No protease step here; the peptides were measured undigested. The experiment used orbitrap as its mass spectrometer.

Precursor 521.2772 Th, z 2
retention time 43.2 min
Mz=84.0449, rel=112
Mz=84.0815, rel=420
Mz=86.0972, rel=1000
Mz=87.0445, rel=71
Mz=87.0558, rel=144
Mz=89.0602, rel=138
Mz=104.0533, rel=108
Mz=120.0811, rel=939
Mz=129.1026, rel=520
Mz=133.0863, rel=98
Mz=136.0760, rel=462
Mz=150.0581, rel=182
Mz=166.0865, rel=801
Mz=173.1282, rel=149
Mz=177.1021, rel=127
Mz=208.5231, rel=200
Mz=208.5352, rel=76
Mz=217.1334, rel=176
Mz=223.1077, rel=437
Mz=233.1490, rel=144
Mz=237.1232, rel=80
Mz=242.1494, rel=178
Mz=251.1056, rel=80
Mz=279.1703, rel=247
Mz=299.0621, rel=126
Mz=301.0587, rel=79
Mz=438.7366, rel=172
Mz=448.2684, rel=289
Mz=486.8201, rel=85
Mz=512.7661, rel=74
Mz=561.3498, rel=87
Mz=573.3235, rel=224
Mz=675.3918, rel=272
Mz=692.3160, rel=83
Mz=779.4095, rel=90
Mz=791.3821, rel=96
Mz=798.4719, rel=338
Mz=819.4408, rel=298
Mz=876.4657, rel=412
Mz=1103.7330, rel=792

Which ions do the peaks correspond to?
* 166.0865 = y1 +F
* 223.1077 = y2 +G
* 448.2684 = b3 +KRY
* 561.3498 = b4 +L
* 675.3918 = b5 +N
* 819.4408 = b7 +SG
* 876.4657 = b8 +G
* 438.7366 = b8(2+)
* 512.7661 = prec-NH3(2+)
* 84.0815 = K-NH3 immonium
* 86.0972 = L/I immonium
* 87.0558 = N immonium
* 120.0811 = F immonium
* 136.0760 = Y immonium

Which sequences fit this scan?
KRYLNSGGF
Certainty: 99%

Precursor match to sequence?
Using the theoretical m/z of 521.2774, one obtains an error of -0.5 ppm.

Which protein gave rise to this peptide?
Procollagen-lysine,2-oxoglutarate 5-dioxygenase 2 (PLOD2, O00469), residues 161 to 169.